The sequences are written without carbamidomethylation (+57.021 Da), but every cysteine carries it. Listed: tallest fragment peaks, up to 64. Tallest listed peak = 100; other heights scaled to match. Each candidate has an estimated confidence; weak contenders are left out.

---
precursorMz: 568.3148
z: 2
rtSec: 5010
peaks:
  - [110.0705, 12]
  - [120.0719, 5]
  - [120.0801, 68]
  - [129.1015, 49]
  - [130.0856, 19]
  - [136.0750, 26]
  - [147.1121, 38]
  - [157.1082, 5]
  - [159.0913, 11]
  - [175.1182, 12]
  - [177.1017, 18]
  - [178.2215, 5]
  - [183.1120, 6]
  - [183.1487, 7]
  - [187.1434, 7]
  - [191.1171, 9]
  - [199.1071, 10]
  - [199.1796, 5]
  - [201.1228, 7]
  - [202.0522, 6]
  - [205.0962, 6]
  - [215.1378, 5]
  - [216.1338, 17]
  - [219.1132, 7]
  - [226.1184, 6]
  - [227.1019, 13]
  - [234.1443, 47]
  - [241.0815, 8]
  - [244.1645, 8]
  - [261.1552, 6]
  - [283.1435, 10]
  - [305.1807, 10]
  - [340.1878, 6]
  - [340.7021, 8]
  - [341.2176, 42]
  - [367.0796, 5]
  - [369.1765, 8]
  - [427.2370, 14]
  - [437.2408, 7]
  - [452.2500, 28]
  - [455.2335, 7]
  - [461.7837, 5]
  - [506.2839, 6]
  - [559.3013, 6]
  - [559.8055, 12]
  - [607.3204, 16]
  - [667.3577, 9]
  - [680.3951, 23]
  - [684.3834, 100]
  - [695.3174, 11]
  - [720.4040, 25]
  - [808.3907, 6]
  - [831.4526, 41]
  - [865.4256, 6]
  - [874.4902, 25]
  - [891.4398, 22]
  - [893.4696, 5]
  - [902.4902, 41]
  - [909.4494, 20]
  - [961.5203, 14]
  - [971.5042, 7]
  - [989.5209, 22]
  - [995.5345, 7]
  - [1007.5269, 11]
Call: RWLLDFASK
Confidence in the match: 0.98
Elemental formula: C54H82N14O13
Cleavages seen: 4 of 8
Protein match: Long-chain-fatty-acid--CoA ligase 1 (ACSL1, P33121)
Residues: 387-395
Neutral mass: 1134.615 Da
Fragment annotation: 147.1121 [y1], 234.1443 [y2], 305.1807 [y3], 452.2500 [y4], 684.3834 [b5], 831.4526 [b6], 902.4902 [b7], 989.5209 [b8], 129.1015 [y1-H2O], 130.0856 [y1-NH3], 216.1338 [y2-H2O], 961.5203 [y8-H2O], 667.3577 [b5-NH3], 971.5042 [b8-H2O], 874.4902 [a7], 559.8055 [prec-NH3^2], 191.1171 [int(FA-CO)], 219.1132 [int(FA)], 120.0801 [F immonium], 159.0913 [W immonium]

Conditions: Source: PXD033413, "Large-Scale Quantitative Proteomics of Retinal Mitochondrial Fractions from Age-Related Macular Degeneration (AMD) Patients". In terms of species, the sample is from Homo sapiens. Conditions of this sample: material: retinal pigment epithelium, organelle-enriched fraction; clinical group: early AMD (Minnesota Grading System stage 2). Protease used: trypsin. The measurements were made on Orbitrap Fusion Lumos.